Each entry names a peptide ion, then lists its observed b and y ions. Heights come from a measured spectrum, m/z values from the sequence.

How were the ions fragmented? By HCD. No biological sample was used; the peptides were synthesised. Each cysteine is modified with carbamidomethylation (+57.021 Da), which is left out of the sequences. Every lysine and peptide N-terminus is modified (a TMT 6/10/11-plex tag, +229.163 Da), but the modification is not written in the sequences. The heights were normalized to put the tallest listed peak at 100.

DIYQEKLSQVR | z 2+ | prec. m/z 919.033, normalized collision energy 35
175.119(46) (y1+),
274.187(6) (y2+),
345.197(100) (b1+),
402.246(8) (y3+),
458.281(35) (b2+),
480.314(13) (y6++),
489.278(17) (y4+),
544.835(3) (y7++),
602.362(14) (y5+),
608.864(5) (y8++),
618.355(13) (b6++),
621.345(23) (b3+),
674.897(11) (b7++),
690.396(10) (y9++),
718.414(11) (b8++),
746.938(74) (y10++),
749.403(18) (b4+),
782.443(27) (b9++),
831.977(19) (b10++),
878.446(17) (b5+),
959.620(24) (y6+),
1088.662(14) (y7+),
1216.721(11) (y8+),
1235.704(7) (b6+),
1348.788(4) (b7+),
1379.784(18) (y9+),
1492.869(16) (y10+),
1563.878(3) (b9+),
1662.947(11) (b10+)

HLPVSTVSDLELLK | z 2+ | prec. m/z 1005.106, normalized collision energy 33
367.229(91) (b1+),
376.276(28) (y1+),
480.313(100) (b2+),
489.360(13) (y2+),
583.324(3) (b9++),
602.444(14) (y3+),
676.434(8) (b4+),
731.486(6) (y4+),
844.570(18) (y5+),
864.514(2) (b6+),
959.597(3) (y6+),
963.582(3) (b7+),
1046.630(11) (y7+),
1145.698(4) (y8+),
1165.641(6) (b9+),
1246.746(5) (y9+),
1333.778(6) (y10+),
1407.768(4) (b11+),
1529.899(43) (y12+),
1642.983(5) (y13+)

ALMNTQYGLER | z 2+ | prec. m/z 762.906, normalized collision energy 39
175.119(100) (y1+),
301.207(43) (b1+),
304.162(2) (y2+),
414.291(27) (b2+),
417.246(5) (y3+),
474.267(5) (y4+),
545.332(14) (b3+),
637.330(5) (y5+),
659.375(16) (b4+),
760.422(14) (b5+),
765.389(7) (y6+),
866.437(9) (y7+),
888.481(18) (b6+),
980.480(9) (y8+),
1051.544(5) (b7+),
1108.566(18) (b8+),
1111.520(18) (y9+),
1221.650(5) (b9+),
1224.604(16) (y10+)

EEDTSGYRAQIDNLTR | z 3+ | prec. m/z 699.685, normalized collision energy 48
175.119(100) (y1+),
276.167(17) (y2+),
359.213(35) (b1+),
389.251(8) (y3+),
488.255(29) (b2+),
503.294(66) (y4+),
584.278(8) (b8++),
603.282(62) (b3+),
618.321(11) (y5+),
619.796(2) (b9++),
683.825(7) (b10++),
697.363(1) (y12++),
704.330(13) (b4+),
731.405(7) (y6+),
740.367(2) (b11++),
747.887(2) (y13++),
791.362(10) (b5+),
797.881(12) (b12++),
805.400(3) (y14++),
848.383(18) (b6+),
854.902(3) (b13++),
859.463(5) (y7+),
930.500(10) (y8+),
1011.447(4) (b7+)

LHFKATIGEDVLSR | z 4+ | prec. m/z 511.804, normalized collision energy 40
175.119(40) (y1+),
240.660(34) (b2++),
262.151(29) (y2+),
314.194(20) (b3++),
328.885(100) (b4+++),
343.254(49) (b1+),
352.564(44) (b5+++),
375.235(62) (y3+),
442.948(3) (b8+++),
474.303(55) (y4+),
480.313(95) (b2+),
485.962(2) (b9+++),
492.823(34) (b4++),
524.305(3) (b10+++),
528.342(30) (b5++),
578.866(30) (b6++),
589.330(39) (y5+),
627.382(4) (b3+),
635.408(4) (b7++),
663.919(4) (b8++),
709.414(3) (y11++),
718.373(9) (y6+),
728.440(3) (b9++),
775.394(47) (y7+),
782.948(1) (y12++),
785.953(11) (b10++),
888.479(8) (y8+),
989.526(2) (y9+),
1060.563(2) (y10+)

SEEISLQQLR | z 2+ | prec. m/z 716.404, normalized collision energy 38
175.119(94) (y1+),
288.203(15) (y2+),
317.202(32) (b1+),
416.262(12) (y3+),
446.245(41) (b2+),
544.320(12) (y4+),
575.287(89) (b3+),
657.404(13) (y5+),
688.371(62) (b4+),
744.436(33) (y6+),
775.404(100) (b5+),
857.520(39) (y7+),
888.488(44) (b6+),
986.563(28) (y8+),
1016.546(35) (b7+),
1115.605(18) (y9+),
1144.605(13) (b8+)